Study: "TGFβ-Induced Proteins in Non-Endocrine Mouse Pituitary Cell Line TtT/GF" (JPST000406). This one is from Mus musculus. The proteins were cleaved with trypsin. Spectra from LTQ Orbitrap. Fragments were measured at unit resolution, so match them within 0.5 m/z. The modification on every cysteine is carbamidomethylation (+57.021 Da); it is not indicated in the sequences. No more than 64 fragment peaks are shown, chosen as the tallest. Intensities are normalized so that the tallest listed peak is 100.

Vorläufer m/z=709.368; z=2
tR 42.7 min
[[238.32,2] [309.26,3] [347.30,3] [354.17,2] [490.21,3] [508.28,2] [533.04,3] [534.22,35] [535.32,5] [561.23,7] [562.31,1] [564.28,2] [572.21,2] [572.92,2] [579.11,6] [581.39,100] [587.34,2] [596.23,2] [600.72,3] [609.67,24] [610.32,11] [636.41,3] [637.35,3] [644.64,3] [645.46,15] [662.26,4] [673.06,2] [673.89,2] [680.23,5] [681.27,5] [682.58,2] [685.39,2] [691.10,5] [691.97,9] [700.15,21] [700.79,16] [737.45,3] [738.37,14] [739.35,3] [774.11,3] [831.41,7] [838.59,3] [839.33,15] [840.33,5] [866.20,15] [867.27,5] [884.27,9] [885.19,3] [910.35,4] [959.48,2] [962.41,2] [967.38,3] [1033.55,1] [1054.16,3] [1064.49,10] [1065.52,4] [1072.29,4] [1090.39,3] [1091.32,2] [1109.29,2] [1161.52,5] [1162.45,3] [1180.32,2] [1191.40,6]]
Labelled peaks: [(738.37, "y6+"), (839.33, "y7+"), (579.11, "b6+"), (680.23, "b7+"), (737.45, "b8+"), (967.38, "b10+"), (564.28, "y4-H2O+"), (561.23, "b6-H2O+"), (662.26, "b7-H2O+"), (700.15, "parent-H2O++"), (562.31, "b6-H2O+ iso1"), (739.35, "y6+ iso1"), (840.33, "y7+ iso1")]
Peptide candidates: {"GHITGLTGVMEFR": 0.90}
Modified residues: none; Chemical formula: C62H100N18O18S; Backbone bonds with an ion: 4 of 12; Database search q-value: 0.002; From protein: Glutamate receptor ionotropic, delta-1 (Grid1, Q61627); Species: Mus musculus; Neutral mass: 1416.721 Da; Order taken from the database: G1-L6, V9-M10, E11-R13